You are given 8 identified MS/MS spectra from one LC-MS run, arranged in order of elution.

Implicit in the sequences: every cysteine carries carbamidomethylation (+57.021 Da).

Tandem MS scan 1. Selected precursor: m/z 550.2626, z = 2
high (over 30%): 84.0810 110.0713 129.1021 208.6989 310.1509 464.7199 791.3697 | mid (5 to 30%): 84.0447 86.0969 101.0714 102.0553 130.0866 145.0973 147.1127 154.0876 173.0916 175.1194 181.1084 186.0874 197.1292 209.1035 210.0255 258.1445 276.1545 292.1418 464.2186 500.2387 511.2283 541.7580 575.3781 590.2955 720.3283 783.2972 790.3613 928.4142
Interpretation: TAHAEWQEK (0.99)
Intensity explained: 52%
Backbone bonds with an ion: 5 of 8
Protein: Transketolase (RAM_14275, A0A9R0NVE1)
Neutral mass: 1098.511 Da
Order taken from the database: T1-A2, A4-E5, W6-Q7
Peak identities: {"110.0713": "immonium H", "129.1021": "y1-H2O", "310.1509": "b3", "84.0810": "immonium K-NH3", "145.0973": "a2", "147.1127": "y1", "464.2186": "y7++", "130.0866": "y1-NH3", "84.0447": "immonium E-H2O", "258.1445": "y2-H2O", "276.1545": "y2", "173.0916": "b2", "102.0553": "immonium E", "590.2955": "y4", "101.0714": "immonium Q", "292.1418": "b3-H2O"}

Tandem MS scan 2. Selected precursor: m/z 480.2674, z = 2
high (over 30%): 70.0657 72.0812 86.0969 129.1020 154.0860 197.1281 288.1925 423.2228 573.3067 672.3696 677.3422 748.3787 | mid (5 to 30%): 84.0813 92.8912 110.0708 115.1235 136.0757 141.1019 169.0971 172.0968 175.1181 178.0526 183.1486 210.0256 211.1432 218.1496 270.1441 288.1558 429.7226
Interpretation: TSVVAAAANR (0.90)
Intensity explained: 18%
Backbone bonds with an ion: 3 of 9
Protein: Prephenate dehydratase (RAM_00920, A0A9R0U5M2)
Neutral mass: 958.520 Da
Order taken from the database: T1-V3, A5-N9
Peak identities: {"72.0812": "immonium V", "672.3696": "y7", "573.3067": "y6", "175.1181": "y1", "270.1441": "b3-H2O", "288.1558": "b3"}

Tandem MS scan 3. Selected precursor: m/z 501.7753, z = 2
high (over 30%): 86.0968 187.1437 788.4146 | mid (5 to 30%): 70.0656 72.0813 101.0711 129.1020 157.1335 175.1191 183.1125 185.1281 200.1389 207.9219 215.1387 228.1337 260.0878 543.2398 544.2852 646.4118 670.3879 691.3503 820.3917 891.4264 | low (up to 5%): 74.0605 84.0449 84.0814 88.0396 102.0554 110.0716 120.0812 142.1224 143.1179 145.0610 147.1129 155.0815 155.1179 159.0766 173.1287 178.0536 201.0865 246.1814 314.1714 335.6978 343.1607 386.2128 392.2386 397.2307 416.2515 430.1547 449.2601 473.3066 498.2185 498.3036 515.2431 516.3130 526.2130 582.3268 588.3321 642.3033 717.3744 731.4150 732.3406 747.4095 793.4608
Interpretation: TIAEDNLVK (0.99)
Intensity explained: 57%
Backbone bonds with an ion: 6 of 8
Protein: Arginine biosynthesis bifunctional protein ArgJ (argJ, A0A9R0P1Q8)
Neutral mass: 1001.536 Da
Order taken from the database: T1-I2, N6-L7
Peak identities: {"187.1437": "a2", "86.0968": "immonium L/I", "788.4146": "y7", "200.1389": "NL-CO internal", "215.1387": "b2", "72.0813": "immonium V", "129.1020": "y1-H2O", "228.1337": "NL internal", "74.0605": "a1", "201.0865": "AE internal", "588.3321": "y5", "717.3744": "y6", "88.0396": "immonium D", "246.1814": "y2", "147.1129": "y1", "473.3066": "y4", "430.1547": "AEDN internal", "84.0449": "immonium E-H2O", "84.0814": "immonium K-NH3", "343.1607": "DNL internal", "102.0554": "immonium E"}
Likely co-fragmented peptide: IAEFGTGPGR [z=2] - y1 175.1191, b2 185.1281, b3 314.1714, y4 386.2128, y6 544.2852, y7 691.3503, y8 820.3917, y9 891.4264

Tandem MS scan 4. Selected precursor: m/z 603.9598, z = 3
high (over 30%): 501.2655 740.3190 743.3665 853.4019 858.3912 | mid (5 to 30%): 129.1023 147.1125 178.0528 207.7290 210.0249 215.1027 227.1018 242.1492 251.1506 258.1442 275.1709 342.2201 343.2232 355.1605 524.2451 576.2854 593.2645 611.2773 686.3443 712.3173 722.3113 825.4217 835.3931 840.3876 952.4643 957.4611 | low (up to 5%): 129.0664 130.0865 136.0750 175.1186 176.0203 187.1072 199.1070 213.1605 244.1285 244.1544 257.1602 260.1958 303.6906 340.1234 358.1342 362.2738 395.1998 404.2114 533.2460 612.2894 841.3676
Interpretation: LHGSESEIVDGGQPEQK (0.99)
Intensity explained: 78%
Backbone bonds with an ion: 13 of 16
Protein: RNA polymerase-binding protein RbpA (rbpA, A0A9R0NZ46)
Neutral mass: 1808.858 Da
Order taken from the database: L1-H2, G3-S4, G12-Q13
Peak identities: {"740.3190": "b7", "501.2655": "y4", "858.3912": "y8", "853.4019": "b8", "743.3665": "y7", "722.3113": "b7-H2O", "355.1605": "QPE internal", "957.4611": "y9", "147.1125": "y1", "275.1709": "y2", "686.3443": "y6", "129.1023": "y1-H2O", "835.3931": "b8-H2O", "524.2451": "b5", "593.2645": "b6-H2O", "952.4643": "b9", "258.1442": "y2-NH3", "611.2773": "b6", "215.1027": "VD internal", "227.1018": "PE internal", "251.1506": "b2", "840.3876": "y8-H2O", "841.3676": "y8-NH3", "187.1072": "VD-CO internal", "257.1602": "y2-H2O", "199.1070": "PE-CO internal", "213.1605": "IV internal", "404.2114": "y3", "395.1998": "b4", "358.1342": "DGGQ internal", "130.0865": "y1-NH3"}

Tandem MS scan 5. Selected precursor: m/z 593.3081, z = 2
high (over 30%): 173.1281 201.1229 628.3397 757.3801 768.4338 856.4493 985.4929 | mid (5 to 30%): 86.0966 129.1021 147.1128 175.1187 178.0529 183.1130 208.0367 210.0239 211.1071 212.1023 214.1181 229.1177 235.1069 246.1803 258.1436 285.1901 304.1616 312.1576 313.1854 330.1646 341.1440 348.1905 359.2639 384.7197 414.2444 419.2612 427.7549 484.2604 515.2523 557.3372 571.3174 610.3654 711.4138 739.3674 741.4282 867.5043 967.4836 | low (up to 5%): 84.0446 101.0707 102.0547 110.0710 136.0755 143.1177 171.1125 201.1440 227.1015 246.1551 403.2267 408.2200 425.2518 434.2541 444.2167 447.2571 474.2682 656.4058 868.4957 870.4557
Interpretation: TVEVEGPAVER (0.99)
Intensity explained: 58%
Backbone bonds with an ion: 9 of 10
Protein: Fur family transcriptional regulator (RAM_33910, A0A9R0UC04)
Neutral mass: 1184.602 Da
Order taken from the database: T1-V2
Peak identities: {"173.1281": "a2", "628.3397": "y6", "985.4929": "y9", "201.1229": "b2", "757.3801": "y7", "856.4493": "y8", "330.1646": "b3", "571.3174": "y5", "175.1187": "y1", "967.4836": "y9-H2O", "229.1177": "VE internal", "183.1130": "b2-H2O", "304.1616": "y2", "211.1071": "VE-H2O internal", "312.1576": "b3-H2O", "739.3674": "y7-H2O", "171.1125": "AV internal", "102.0547": "immonium E", "403.2267": "y3", "84.0446": "immonium E-H2O", "143.1177": "AV-CO internal", "474.2682": "y4"}

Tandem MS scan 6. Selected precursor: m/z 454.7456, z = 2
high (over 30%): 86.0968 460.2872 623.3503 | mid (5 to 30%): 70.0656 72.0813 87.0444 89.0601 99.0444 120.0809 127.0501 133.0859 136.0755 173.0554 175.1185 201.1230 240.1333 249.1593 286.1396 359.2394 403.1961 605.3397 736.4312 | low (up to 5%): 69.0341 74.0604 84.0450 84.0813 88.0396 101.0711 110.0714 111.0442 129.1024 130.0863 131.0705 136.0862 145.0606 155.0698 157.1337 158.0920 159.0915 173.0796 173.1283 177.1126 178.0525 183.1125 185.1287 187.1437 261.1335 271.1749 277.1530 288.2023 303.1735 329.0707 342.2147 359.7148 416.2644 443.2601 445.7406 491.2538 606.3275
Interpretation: GDLYTALR (0.99)
Intensity explained: 68%
Backbone bonds with an ion: 6 of 7
Protein: Cyclopropane-fatty-acyl-phospholipid synthase (RAM_23005, A0A9R0NYM8)
Neutral mass: 907.477 Da
Order taken from the database: G1-D2
Peak identities: {"86.0968": "immonium L/I", "460.2872": "y4", "623.3503": "y5", "136.0755": "immonium Y", "175.1185": "y1", "359.2394": "y3", "605.3397": "y5-H2O", "249.1593": "LY-CO internal", "286.1396": "b3", "173.0554": "b2", "736.4312": "y6", "271.1749": "y2-NH3", "74.0604": "immonium T", "288.2023": "y2", "145.0606": "a2", "158.0920": "y1-NH3", "606.3275": "y5-NH3", "157.1337": "AL-CO internal", "359.7148": "y6-H2O++", "443.2601": "y4-NH3", "88.0396": "immonium D", "185.1287": "AL internal", "277.1530": "LY internal", "445.7406": "parent-H2O++", "303.1735": "y5-H2O++", "342.2147": "y3-NH3"}

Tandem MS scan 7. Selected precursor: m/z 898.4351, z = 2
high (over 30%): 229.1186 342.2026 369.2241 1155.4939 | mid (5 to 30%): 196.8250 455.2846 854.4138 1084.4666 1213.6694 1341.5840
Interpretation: VELLWADDGQGQDPPR (0.90)
Intensity explained: 94%
Backbone bonds with an ion: 7 of 15
Protein: Uncharacterized protein (RAM_06590, A0A9R0U6S1)
Neutral mass: 1794.856 Da
Order taken from the database: V1-E2, G9-D13, P14-R16
Peak identities: {"369.2241": "y3", "229.1186": "b2", "342.2026": "b3", "1155.4939": "y11", "1341.5840": "y12", "1084.4666": "y10", "854.4138": "y8", "455.2846": "b4"}

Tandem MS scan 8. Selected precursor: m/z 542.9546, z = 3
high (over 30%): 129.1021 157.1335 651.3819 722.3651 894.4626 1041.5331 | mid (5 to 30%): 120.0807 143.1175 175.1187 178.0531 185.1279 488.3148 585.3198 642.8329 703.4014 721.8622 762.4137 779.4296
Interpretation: ALSADKFDQYLSLR (0.99)
Intensity explained: 73%
Backbone bonds with an ion: 9 of 13
Protein: cytochrome-c oxidase (RAM_11170, A0A9R0U7J3)
Neutral mass: 1625.842 Da
Order taken from the database: A1-L2, S3-A4, L11-L13
Peak identities: {"157.1335": "a2", "1041.5331": "y8", "651.3819": "y5", "894.4626": "y7", "185.1279": "b2", "488.3148": "y4", "779.4296": "y6", "721.8622": "y12++", "120.0807": "immonium F", "585.3198": "y9++", "762.4137": "y6-NH3", "642.8329": "y10++", "175.1187": "y1"}

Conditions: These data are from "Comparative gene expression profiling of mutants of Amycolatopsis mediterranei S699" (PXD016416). Species sampled: Amycolatopsis mediterranei S699. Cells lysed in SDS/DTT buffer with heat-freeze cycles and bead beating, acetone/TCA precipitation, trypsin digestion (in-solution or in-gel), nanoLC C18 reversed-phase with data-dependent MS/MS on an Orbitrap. Recorded for this sample: material: cells. Digestion: trypsin. The experiment used Q Exactive as its mass spectrometer.